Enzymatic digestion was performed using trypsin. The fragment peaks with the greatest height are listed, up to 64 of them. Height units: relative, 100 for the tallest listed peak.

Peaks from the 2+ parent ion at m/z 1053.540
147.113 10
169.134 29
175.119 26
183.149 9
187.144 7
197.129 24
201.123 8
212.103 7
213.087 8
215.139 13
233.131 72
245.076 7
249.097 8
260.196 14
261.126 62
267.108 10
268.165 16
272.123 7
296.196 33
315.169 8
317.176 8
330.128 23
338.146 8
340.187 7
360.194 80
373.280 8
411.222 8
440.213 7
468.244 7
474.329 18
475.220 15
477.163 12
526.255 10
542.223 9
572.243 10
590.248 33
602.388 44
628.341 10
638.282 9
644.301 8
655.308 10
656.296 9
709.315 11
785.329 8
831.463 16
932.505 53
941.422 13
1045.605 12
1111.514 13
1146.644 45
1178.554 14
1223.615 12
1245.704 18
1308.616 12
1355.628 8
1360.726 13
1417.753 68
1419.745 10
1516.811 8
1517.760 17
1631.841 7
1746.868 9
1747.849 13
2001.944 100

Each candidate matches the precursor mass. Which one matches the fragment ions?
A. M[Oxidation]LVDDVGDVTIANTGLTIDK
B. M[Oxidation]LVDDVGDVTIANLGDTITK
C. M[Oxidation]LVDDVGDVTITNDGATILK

M[Oxidation]LVDDVGDVTITNDGATILK, candidate C.

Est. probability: 0.99
Peak assignments: y1+ (147.113), int. TI-CO (187.144), b2-CH4SO+ (197.129), int. VT (201.123), int. TI (215.139), a2+ (233.131), y2+ (260.196), b2+ (261.126), int. DVG (272.123), b3-CH4SO+ (296.196), int. VDD (330.128), b3+ (360.194), y3+ (373.280), b4-CH4SO+ (411.222), y4+ (474.329), b4+ (475.220), b5-H2O+ (572.243), b5+ (590.248), y6+ (602.388), y8+ (831.463), y9+ (932.505), y11+ (1146.644), y12+ (1245.704), y13+ (1360.726), y14+ (1417.753), y15+ (1516.811), y16+ (1631.841), y17+ (1746.868)